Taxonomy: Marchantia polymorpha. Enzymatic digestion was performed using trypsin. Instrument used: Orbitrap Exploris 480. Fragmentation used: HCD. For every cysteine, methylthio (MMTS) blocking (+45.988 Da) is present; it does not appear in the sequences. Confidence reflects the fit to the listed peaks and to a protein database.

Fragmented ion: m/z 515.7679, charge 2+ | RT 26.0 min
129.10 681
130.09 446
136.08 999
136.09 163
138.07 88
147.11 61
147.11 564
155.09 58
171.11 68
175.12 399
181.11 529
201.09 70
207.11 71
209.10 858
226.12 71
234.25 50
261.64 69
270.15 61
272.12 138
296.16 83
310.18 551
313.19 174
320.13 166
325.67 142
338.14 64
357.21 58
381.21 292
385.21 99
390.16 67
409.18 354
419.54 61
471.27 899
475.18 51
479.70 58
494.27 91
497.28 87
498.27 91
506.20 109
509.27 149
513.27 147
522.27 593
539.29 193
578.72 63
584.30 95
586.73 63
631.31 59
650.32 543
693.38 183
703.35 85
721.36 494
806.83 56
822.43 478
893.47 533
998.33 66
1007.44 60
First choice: HAEALQAYK, 99%
Mods: none
Chemical formula: C46H71N13O14
Theoretical neutral mass: 1029.5243 Da
Matched intensity: 72%
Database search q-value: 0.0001
Peak identities: 147.11 y1, 310.18 y2, 381.21 y3, 509.27 y4, 822.43 y7, 893.47 y8, 209.10 b2, 338.14 b3, 409.18 b4, 522.27 b5, 261.64 b5++, 650.32 b6, 325.67 b6++, 721.36 b7, 129.10 y1-H2O, 130.09 y1-NH3, 320.13 b3-H2O, 703.35 b7-H2O, 181.11 a2, 494.27 a5, 201.09 internal-AE, 272.12 internal-AEA, 313.19 internal-ALQ, 385.21 internal-AEAL, 136.08 imm Y